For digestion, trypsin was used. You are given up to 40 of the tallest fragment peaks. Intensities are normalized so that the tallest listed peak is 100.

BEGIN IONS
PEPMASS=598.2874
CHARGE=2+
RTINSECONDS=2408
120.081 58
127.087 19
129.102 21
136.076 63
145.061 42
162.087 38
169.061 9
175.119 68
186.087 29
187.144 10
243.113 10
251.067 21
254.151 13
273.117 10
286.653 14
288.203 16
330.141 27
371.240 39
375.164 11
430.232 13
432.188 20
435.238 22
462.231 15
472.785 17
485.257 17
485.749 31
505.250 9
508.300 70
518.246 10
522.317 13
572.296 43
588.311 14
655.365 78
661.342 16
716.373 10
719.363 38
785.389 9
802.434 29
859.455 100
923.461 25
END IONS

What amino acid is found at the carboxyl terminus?
R, that is, arginine.

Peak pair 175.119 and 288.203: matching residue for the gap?
gap=113.084; residue=leucine or isoleucine (L/I); residue mass=113.084

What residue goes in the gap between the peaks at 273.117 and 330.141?
A gap of 57.024 fits glycine (G), residue mass 57.021.

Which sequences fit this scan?
SGQGFFHM[+15.9949]IR [firm]

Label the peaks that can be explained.
175.119 -> y1+ | 288.203 -> y2+ | 435.238 -> y3+ | 572.296 -> y4+ | 719.363 -> y5+ | 923.461 -> y7+ | 462.231 -> y7++ | 145.061 -> b2+ | 273.117 -> b3+ | 330.141 -> b4+ | 371.240 -> y3-CH4SO+ | 508.300 -> y4-CH4SO+ | 655.365 -> y5-CH4SO+ | 802.434 -> y6-CH4SO+ | 859.455 -> y7-CH4SO+ | 430.232 -> y7-CH4SO++ | 120.081 -> immonium F